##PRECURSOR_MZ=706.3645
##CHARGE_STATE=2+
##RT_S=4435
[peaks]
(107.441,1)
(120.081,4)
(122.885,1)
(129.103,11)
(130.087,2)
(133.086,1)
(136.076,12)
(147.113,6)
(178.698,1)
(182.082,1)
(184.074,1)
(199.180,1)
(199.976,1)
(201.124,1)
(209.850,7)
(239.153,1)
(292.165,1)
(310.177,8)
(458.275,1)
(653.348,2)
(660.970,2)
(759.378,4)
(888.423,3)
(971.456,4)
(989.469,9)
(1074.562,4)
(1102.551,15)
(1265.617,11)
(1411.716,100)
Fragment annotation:
ion	m/z
y1 +K	147.113
y2 +Y	310.177
y5 +ETL	653.348
b4	458.275
b6 +WD	759.378
b7 +E	888.423
b8 +T	989.469
b9 +L	1102.551
b10 +Y	1265.617
y1-H2O	129.103
y1-NH3	130.087
y2-H2O	292.165
b8-H2O	971.456
a9	1074.562
p	1411.716
immonium Y	136.076
Proposed peptides:
1) RTSIWDETLYK (prob. 0.99)
Modifications: none; Elemental formula: C64H98N16O20; Precursor error: +0.1 ppm; Observed mass: 1410.714 Da; Order taken from the database: R1-I4, W5-D6

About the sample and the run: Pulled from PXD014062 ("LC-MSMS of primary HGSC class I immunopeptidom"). The sample was obtained from Homo sapiens. Sample conditions: material: ovarian tumor tissue; clinical group: high-grade serous ovarian carcinoma; extract: MHC class I immunoprecipitated peptides (W6/32). The workflow contained no protease digestion step. Measured on Q Exactive HF.